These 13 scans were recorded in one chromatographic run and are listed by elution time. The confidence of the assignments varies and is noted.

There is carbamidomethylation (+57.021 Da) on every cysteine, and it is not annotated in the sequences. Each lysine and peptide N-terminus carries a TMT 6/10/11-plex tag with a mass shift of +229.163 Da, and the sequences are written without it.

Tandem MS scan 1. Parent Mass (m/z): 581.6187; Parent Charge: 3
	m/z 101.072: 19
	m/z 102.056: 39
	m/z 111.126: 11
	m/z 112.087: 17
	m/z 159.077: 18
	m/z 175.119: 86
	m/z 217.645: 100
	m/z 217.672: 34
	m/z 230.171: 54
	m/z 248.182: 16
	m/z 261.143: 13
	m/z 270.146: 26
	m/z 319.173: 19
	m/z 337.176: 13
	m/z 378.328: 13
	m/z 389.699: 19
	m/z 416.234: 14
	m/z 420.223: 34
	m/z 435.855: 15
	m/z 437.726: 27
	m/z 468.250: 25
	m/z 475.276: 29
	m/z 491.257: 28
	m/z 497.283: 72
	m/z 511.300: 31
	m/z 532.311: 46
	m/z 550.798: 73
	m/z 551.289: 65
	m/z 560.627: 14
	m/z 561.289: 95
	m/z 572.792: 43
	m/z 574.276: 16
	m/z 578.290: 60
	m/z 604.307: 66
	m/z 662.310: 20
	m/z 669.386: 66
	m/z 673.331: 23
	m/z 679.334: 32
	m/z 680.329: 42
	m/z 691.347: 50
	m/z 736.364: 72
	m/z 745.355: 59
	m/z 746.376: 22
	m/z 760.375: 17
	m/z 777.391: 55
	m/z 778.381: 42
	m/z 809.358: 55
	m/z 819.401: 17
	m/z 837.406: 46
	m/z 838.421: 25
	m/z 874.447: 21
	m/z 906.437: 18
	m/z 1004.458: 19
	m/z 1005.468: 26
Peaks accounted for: immonium Q 101.072, immonium E 102.056, immonium R-NH3 112.087, y1 175.119, whole tag 230.171, y3 319.173, y4 420.223, b3 475.276, y5 491.257, y6 578.290, b4 604.307, y7-NH3 662.310, b5-H2O 673.331, y7 679.334, b5 691.347, y8 736.364, b6-H2O 760.375, b6 778.381, y9-H2O 819.401, y9 837.406, b7 906.437
First choice: TGSESSQTGTSATSGR, confident
Mods: only the fixed ones
Elemental formula: C64[13C]4H116N21[15N]O31
Bond coverage: 12 of 15
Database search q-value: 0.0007
Protein's organism: Rattus norvegicus
Precursor neutral mass: 1741.834 Da

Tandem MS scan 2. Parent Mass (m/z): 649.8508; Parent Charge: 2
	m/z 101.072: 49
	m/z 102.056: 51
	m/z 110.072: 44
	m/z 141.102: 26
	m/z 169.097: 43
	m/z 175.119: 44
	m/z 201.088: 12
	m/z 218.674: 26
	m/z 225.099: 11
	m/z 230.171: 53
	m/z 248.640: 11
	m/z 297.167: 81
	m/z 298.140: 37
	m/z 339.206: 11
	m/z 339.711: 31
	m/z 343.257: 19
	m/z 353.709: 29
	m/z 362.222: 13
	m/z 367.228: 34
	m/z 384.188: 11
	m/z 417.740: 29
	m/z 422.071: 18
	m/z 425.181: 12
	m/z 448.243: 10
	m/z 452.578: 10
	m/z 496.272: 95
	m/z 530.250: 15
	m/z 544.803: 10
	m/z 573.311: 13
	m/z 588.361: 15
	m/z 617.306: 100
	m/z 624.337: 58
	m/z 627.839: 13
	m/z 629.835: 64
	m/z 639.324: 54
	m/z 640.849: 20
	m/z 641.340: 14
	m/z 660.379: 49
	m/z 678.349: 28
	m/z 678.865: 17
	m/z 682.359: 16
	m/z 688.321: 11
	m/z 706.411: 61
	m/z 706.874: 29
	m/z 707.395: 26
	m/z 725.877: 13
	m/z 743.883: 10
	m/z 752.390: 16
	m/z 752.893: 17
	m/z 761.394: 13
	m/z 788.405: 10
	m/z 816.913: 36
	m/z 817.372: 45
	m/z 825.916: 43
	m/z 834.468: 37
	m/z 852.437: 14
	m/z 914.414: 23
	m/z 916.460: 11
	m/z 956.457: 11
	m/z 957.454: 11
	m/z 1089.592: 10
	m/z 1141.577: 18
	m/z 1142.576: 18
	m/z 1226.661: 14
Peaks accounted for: immonium E 102.056, immonium H 110.072, y1 175.119, whole tag 230.171, b1 343.257, y3-NH3 384.188, y5 639.324, prec-H2O^2 640.849, prec-NH3^2 641.340, b4 660.379, y8 956.457, y8 isotope 957.454
First choice: LTTDHTPER, fairly confident
Mods: only the fixed ones
Elemental formula: C52[13C]4H92N15[15N]O19
Bond coverage: 3 of 8
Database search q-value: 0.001
Protein's organism: Rattus norvegicus
Precursor neutral mass: 1297.687 Da

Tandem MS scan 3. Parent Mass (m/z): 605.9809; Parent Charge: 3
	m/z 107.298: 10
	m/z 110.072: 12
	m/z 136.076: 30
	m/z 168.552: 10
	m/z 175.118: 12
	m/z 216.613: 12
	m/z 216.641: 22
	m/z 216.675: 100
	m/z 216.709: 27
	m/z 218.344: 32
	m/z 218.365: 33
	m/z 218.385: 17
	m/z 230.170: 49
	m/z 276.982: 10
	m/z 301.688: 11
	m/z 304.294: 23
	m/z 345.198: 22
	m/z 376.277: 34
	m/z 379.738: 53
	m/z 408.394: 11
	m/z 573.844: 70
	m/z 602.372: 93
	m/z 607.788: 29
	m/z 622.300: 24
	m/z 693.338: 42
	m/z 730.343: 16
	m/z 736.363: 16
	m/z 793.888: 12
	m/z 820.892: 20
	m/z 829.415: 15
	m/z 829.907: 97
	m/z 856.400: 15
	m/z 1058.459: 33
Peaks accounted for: immonium Y 136.076, whole tag 230.170, y3^2 301.688, b1 345.198, y1 376.277, y4^2 379.738, y3 602.372, b8^2 607.788, b3 622.300, b4 693.338, y10^2 736.363, b5 856.400, b7 1058.459
First choice: DNYAYSDRPEK, confident
Mods: only the fixed ones
Elemental formula: C74[13C]8H124N18[15N]2O26
Bond coverage: 7 of 10
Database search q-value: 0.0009
Precursor neutral mass: 1814.921 Da

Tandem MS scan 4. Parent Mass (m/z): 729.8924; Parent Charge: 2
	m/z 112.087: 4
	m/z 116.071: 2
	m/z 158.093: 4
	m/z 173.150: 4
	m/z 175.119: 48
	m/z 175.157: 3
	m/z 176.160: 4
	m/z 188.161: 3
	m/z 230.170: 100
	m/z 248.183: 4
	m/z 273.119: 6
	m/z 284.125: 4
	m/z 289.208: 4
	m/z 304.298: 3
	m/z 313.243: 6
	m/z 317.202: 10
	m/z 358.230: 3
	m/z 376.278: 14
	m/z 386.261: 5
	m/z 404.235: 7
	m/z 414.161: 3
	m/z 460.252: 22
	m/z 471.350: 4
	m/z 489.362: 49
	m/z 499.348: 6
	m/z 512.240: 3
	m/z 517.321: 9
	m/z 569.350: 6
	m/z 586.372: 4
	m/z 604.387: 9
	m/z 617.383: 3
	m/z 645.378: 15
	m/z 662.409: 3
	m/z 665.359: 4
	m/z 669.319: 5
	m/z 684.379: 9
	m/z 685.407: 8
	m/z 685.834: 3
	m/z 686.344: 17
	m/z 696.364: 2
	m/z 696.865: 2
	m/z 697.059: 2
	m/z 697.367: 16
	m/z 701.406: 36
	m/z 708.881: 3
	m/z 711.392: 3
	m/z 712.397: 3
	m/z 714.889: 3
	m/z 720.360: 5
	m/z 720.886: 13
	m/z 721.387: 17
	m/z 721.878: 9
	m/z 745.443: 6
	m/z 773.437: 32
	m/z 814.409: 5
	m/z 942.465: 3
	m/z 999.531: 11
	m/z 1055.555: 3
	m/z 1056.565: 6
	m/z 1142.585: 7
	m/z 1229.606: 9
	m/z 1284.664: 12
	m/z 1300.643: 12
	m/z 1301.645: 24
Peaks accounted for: immonium R-NH3 112.087, y1-NH3 158.093, y1 175.119, whole tag 230.170, y2-NH3 273.119, internal PEG 284.125, a1 289.208, b1 317.202, b2 404.235, y4 460.252, internal PEGID 512.240, b3 517.321, a4 617.383, b4 645.378, y6-NH3 669.319, y6 686.344, prec-H2O^2 720.886, prec-H2O^2 isotope 721.387, a5 745.443, b5 773.437, y7 814.409, y8 942.465, b7 999.531, y9 1055.555, y10 1142.585, b10 1284.664
First choice: SSLQQPEGIDR, confident
Mods: only the fixed ones
Elemental formula: C58[13C]4H104N17[15N]O22
Bond coverage: 7 of 10
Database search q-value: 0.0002
Protein's organism: Rattus norvegicus
Precursor neutral mass: 1457.770 Da

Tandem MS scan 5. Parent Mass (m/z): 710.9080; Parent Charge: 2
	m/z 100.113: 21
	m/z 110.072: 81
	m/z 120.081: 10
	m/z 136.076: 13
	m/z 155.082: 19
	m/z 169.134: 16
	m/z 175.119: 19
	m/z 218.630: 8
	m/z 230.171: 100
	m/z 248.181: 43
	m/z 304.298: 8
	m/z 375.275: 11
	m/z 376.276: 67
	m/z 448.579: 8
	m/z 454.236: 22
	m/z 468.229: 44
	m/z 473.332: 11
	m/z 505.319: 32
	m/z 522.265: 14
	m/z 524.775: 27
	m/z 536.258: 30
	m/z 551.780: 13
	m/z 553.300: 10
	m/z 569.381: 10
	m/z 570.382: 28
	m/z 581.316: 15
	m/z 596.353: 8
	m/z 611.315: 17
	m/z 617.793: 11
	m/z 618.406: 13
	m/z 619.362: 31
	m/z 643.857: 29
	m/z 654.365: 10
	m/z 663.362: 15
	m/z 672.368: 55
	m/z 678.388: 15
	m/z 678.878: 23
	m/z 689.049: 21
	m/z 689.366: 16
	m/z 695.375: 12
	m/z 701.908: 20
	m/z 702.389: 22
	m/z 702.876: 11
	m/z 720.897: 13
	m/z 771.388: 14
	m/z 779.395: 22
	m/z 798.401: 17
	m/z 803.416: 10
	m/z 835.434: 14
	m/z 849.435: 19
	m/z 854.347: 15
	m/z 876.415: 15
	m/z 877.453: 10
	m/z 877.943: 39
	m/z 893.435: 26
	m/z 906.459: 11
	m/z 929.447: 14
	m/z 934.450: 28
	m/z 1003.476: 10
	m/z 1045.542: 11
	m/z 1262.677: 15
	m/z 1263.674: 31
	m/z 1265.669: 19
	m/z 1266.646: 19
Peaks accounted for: whole tag 230.171, y1 376.276, y2 505.319, y3 618.406, prec-H2O^2 701.908, prec-NH3^2 702.389, b6 803.416, b8 1045.542
First choice: SAEQSALEK, doubtful or YCIHIEK, doubtful or SGTRDGLEK, doubtful
The evidence is split between these peptides.
Precursor neutral mass: 1419.801 Da

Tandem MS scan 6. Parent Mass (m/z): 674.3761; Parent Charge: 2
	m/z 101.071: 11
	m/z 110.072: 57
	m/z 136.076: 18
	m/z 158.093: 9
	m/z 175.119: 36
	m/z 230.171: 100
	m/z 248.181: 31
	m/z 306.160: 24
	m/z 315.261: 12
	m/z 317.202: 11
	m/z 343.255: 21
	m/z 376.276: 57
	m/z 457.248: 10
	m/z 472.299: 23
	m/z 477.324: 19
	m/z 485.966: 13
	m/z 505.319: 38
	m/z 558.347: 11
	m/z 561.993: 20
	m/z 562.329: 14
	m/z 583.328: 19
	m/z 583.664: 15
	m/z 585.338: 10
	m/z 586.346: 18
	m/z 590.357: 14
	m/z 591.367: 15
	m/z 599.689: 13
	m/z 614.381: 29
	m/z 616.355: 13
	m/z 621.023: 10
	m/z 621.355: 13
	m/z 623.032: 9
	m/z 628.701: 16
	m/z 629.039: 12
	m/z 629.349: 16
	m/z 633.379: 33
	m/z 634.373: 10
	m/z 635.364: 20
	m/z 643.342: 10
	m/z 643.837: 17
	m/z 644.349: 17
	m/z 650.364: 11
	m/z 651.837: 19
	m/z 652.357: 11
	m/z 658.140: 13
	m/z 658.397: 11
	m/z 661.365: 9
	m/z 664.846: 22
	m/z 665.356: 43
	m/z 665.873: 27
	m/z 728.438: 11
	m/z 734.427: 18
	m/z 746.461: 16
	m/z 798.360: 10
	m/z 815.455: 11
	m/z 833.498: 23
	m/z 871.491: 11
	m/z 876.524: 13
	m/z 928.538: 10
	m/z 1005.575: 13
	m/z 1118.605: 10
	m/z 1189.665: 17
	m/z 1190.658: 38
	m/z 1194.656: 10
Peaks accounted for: immonium Q 101.071, y1-NH3 158.093, y1 175.119, whole tag 230.171, b1 317.202, b3 558.347, y6 661.365, prec-NH3^2 665.873, b5 815.455, b6 928.538
First choice: SLQEQLSSAR, fairly confident
Mods: only the fixed ones
Elemental formula: C53[13C]4H99N16[15N]O20
Bond coverage: 6 of 9
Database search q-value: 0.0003
Protein's organism: Rattus norvegicus
Precursor neutral mass: 1346.738 Da
Further peaks fit a co-eluting peptide: IEYVHTK (2+, m/z 674.41): y1 376.276, b2 472.299, y2 477.324, y3 614.381, b3 635.364, b4 734.427, b5 871.491

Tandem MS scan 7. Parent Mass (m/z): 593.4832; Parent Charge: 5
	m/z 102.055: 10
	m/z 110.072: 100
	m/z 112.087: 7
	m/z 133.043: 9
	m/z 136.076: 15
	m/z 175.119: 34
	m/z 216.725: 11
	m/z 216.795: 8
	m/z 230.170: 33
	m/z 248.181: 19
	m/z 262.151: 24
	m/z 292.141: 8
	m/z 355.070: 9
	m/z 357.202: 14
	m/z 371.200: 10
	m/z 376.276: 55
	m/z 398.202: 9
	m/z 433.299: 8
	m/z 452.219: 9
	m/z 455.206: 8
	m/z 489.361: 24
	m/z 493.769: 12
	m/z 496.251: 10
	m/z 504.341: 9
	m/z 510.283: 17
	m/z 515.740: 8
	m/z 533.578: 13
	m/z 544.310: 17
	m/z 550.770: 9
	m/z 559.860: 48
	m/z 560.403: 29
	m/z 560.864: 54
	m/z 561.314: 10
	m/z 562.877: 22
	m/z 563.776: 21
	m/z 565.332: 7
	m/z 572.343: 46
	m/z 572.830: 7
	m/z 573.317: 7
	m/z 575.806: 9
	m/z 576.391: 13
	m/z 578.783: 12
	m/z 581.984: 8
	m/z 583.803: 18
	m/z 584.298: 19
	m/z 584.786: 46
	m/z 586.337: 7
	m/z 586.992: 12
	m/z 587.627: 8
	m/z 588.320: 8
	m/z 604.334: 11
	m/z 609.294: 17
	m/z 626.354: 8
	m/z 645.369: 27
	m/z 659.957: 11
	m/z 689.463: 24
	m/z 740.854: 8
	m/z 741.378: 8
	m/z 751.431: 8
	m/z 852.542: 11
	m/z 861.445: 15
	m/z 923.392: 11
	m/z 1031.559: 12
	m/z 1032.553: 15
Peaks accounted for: immonium E 102.055, immonium H 110.072, immonium C(cam) 133.043, immonium Y 136.076, whole tag 230.170, b4^2 371.200, y1 376.276, b9^3 452.219, y2 489.361, y6^2 493.769, b6^2 496.251, b11^3 533.578, y3 560.403, b3 604.334, b8^2 609.294, b14^3 659.957, y10^2 740.854
First choice: LCTHYSPEHEDYTDCHEALK, confident
Mods: only the fixed ones
Elemental formula: C122[13C]8H193N31[15N]2O42S2
Bond coverage: 11 of 19
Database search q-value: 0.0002
Protein's organism: Rattus norvegicus
Precursor neutral mass: 2962.380 Da

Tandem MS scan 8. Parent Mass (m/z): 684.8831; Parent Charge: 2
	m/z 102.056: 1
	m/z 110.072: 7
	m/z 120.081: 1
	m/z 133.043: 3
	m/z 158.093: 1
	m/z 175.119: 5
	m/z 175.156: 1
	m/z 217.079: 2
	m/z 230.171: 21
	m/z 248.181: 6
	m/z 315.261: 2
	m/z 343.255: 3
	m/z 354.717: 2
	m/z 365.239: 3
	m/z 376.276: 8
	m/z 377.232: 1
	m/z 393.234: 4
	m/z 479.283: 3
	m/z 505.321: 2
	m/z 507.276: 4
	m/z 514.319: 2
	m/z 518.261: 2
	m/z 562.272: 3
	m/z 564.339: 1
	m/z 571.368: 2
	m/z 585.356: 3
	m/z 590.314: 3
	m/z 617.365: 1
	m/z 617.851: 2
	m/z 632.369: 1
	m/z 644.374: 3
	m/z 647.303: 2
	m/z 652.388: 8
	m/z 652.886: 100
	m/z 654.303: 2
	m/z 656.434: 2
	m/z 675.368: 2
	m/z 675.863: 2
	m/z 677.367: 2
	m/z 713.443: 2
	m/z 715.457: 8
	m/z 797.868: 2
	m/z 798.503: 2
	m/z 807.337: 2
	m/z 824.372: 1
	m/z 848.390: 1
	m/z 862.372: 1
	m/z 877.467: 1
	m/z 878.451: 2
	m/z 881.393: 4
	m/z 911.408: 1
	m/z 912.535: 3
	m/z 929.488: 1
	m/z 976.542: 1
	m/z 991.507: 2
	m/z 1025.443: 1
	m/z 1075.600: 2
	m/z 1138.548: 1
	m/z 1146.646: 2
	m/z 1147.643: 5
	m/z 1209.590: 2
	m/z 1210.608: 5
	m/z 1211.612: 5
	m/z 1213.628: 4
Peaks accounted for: immonium E 102.056, whole tag 230.171, a1 365.239, y1 376.276, b1 393.234, a2 479.283, y2 505.321, b2 507.276, b3-CH4SO 590.314, prec-CH4SO^2 652.886, y4 715.457, y6-CH4SO 912.535, b6-CH4SO 929.488, y6 976.542
First choice: YNM[+15.9949]PLEK, fairly confident
Mods: oxidation on M3
Elemental formula: C56[13C]8H103N11[15N]2O17S
Bond coverage: 5 of 6
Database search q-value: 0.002
Protein's organism: Rattus norvegicus
Precursor neutral mass: 1367.752 Da

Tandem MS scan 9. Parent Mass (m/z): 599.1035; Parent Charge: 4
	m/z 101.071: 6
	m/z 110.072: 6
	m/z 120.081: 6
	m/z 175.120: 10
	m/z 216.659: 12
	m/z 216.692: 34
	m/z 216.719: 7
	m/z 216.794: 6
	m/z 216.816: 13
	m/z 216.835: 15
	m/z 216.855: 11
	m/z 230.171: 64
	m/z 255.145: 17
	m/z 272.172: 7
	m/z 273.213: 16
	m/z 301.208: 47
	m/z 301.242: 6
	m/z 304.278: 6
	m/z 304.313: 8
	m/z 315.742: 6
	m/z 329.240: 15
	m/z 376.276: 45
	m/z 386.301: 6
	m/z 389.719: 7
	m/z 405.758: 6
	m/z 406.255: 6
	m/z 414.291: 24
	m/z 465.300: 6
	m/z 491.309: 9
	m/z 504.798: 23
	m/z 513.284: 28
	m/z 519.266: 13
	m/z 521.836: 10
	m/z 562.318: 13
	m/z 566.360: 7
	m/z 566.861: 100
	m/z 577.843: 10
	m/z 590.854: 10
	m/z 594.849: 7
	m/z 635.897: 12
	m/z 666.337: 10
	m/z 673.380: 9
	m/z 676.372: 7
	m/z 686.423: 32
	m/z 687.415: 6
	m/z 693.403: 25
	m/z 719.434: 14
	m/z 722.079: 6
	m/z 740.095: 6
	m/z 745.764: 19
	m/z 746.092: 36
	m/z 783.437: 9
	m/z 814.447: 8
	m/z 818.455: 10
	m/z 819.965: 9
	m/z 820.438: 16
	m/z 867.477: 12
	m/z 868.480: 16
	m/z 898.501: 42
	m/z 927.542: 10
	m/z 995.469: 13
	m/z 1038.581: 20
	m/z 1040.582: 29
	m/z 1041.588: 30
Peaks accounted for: whole tag 230.171, y1 376.276, b5^2 465.300, y2 491.309, y4^2 504.798, b6^2 521.836, y5^2 562.318, prec-NH3^4 594.849, b8^2 635.897, b12^3 673.380, y7^2 676.372, b9^2 693.403, y11^2 868.480
First choice: KAPSSLIDDCKDK, confident
Mods: only the fixed ones
Elemental formula: C93[13C]16H185N21[15N]4O31S
Bond coverage: 7 of 12
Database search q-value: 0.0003
Protein's organism: Rattus norvegicus
Precursor neutral mass: 2392.385 Da

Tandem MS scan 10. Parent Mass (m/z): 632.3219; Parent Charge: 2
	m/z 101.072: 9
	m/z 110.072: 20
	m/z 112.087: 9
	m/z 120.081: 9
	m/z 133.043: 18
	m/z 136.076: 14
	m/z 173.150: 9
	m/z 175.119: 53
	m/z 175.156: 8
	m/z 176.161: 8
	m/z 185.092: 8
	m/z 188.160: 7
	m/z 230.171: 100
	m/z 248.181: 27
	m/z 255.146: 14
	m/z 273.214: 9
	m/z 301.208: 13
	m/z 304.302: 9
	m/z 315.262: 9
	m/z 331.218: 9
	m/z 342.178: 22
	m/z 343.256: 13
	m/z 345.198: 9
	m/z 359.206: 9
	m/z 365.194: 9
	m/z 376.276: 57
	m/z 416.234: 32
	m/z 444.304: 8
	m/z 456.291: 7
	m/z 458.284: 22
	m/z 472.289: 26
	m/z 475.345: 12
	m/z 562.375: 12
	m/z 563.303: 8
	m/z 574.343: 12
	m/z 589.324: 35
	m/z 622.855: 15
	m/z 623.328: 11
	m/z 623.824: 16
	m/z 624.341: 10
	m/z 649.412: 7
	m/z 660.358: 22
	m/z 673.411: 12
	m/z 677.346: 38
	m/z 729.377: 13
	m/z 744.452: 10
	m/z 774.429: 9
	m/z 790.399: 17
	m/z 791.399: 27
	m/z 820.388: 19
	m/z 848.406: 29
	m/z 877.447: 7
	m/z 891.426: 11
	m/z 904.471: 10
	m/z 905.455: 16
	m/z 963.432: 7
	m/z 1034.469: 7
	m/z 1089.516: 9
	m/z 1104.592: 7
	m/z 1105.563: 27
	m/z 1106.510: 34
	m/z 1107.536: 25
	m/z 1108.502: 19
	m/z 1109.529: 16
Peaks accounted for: immonium R-NH3 112.087, immonium F 120.081, y1 175.119, whole tag 230.171, a1 273.214, b1 301.208, y3-NH3 342.178, y3 359.206, b2 416.234, b3 563.303, b4 677.346, y7 848.406, y8 963.432, b8 1089.516
First choice: ADFNPMPSR, confident
Mods: only the fixed ones
Elemental formula: C52[13C]4H87N14[15N]O16S
Bond coverage: 6 of 8
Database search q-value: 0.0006
Protein's organism: Rattus norvegicus
Precursor neutral mass: 1262.629 Da

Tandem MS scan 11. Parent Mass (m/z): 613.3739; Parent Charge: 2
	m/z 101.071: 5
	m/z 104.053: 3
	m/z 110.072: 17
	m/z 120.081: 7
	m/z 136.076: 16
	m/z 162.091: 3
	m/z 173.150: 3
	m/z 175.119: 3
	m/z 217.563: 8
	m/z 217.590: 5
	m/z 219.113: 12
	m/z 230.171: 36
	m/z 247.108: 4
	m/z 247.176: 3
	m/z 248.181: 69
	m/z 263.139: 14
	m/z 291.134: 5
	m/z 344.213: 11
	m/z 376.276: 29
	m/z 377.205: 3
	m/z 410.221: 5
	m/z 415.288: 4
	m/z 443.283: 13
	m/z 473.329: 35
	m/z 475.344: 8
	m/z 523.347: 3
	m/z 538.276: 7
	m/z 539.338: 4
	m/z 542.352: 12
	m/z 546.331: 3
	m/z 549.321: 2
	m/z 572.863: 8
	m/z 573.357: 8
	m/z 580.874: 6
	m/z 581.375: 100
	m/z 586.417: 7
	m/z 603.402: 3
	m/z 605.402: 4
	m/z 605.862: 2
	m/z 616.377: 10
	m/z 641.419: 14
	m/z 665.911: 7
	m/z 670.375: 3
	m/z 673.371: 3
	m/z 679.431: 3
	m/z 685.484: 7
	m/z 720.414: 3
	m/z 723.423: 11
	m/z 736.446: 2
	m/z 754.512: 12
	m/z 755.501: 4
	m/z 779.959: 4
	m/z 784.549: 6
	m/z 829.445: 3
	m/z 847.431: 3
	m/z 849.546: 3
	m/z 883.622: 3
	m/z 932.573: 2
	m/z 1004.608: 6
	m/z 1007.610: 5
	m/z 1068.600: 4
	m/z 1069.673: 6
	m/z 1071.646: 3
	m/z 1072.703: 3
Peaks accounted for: immonium M 104.053, immonium F 120.081, whole tag 230.171, y1 376.276, b1 377.205, y2 523.347, prec-CH4SO^2 581.375, y4 679.431, y5 736.446, y6 849.546
First choice: M[+15.9949]LGGVFK, fairly confident
Mods: oxidation on M1
Elemental formula: C51[13C]8H98N10[15N]2O13S
Bond coverage: 5 of 6
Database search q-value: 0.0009
Precursor neutral mass: 1224.733 Da
Further peaks fit a co-eluting peptide: NVVVIPK (2+, m/z 613.92): b2 443.283, y2 473.329, b3 542.352, y3 586.417, b4 641.419, y4 685.484, y5 784.549, y6 883.622

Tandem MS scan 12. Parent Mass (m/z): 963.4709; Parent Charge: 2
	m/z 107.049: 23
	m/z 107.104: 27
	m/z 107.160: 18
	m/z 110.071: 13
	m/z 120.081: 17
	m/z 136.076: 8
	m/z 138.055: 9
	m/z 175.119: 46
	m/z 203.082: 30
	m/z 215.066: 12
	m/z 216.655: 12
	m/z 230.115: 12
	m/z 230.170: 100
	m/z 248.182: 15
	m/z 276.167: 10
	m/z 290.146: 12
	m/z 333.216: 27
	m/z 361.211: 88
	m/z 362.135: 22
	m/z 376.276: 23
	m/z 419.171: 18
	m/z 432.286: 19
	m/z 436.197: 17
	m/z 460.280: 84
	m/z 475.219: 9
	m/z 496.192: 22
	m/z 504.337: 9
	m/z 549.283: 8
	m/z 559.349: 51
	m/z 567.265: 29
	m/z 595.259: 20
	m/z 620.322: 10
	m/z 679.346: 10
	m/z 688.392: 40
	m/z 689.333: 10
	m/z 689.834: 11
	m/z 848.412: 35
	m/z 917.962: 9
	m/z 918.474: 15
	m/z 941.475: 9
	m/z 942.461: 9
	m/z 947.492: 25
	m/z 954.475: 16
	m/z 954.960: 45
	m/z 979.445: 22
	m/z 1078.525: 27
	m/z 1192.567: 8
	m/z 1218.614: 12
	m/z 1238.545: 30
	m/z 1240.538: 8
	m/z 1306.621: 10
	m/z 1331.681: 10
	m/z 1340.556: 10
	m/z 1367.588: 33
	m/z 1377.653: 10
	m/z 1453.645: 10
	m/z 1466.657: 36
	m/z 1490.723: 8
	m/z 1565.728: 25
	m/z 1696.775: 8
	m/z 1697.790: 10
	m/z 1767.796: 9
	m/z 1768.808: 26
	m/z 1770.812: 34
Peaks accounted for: y1 175.119, whole tag 230.170, y2 276.167, a1 333.216, b1 361.211, y3-NH3 419.171, a2 432.286, y3 436.197, b2 460.280, y4 549.283, b3 559.349, y5 620.322, b4 688.392, b6 947.492, prec-NH3^2 954.960, y8 979.445, b7 1078.525, b8 1192.567, y10 1238.545, b9 1306.621, y11 1367.588, b10 1377.653, y12 1466.657, y13 1565.728
First choice: MVVECVMNNAICTR, confident
Mods: only the fixed ones
Elemental formula: C75[13C]4H137N22[15N]O24S4
Bond coverage: 12 of 13
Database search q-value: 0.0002
Protein's organism: Rattus norvegicus
Precursor neutral mass: 1924.927 Da

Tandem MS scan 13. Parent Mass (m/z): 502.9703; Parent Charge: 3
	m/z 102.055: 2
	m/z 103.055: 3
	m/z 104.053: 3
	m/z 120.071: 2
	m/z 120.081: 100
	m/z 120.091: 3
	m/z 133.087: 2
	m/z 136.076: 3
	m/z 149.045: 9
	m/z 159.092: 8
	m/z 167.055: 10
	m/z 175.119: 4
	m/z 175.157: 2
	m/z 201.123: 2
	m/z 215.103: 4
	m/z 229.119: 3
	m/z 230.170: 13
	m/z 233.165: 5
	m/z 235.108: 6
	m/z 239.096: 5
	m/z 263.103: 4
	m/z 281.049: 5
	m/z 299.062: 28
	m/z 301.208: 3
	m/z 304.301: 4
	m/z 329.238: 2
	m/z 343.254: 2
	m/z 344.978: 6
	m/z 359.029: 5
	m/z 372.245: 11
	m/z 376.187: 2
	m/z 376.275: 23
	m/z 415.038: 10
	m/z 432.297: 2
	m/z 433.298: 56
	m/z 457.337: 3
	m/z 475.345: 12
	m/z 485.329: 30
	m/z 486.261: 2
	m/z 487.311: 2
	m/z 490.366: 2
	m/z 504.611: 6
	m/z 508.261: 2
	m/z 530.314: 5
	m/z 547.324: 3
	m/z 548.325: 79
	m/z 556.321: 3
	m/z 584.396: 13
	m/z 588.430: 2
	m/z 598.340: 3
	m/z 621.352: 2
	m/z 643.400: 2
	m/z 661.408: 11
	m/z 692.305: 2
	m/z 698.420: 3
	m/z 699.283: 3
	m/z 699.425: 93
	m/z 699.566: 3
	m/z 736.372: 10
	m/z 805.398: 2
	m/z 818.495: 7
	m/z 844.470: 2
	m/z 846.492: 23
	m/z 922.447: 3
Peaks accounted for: immonium F 120.081, internal LD-CO 201.123, internal VD 215.103, internal LD 229.119, whole tag 230.170, internal DF-CO 235.108, internal DF 263.103, b1 301.208, b2 372.245, internal DFL 376.187, y1 376.275, y2 433.298, a3 457.337, b3 485.329, y3-H2O 530.314, y3 548.325, b4 584.396, y4-H2O 643.400, y4 661.408, b5 699.425, a6 818.495, b6 846.492
First choice: AALVDFLDGK, confident
Mods: only the fixed ones
Elemental formula: C64[13C]8H117N13[15N]2O19
Bond coverage: 9 of 9
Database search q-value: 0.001
Precursor neutral mass: 1505.889 Da

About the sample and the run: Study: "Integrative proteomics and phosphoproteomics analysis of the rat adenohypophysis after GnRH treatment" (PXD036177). This one is from Rattus norvegicus. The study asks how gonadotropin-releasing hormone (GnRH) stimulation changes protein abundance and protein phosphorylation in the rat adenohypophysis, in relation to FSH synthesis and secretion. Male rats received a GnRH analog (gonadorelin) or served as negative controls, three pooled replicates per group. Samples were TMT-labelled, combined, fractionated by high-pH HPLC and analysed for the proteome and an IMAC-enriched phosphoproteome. The enzyme used for digestion was trypsin. Fragment spectra were generated by HCD and measured on Q Exactive HF.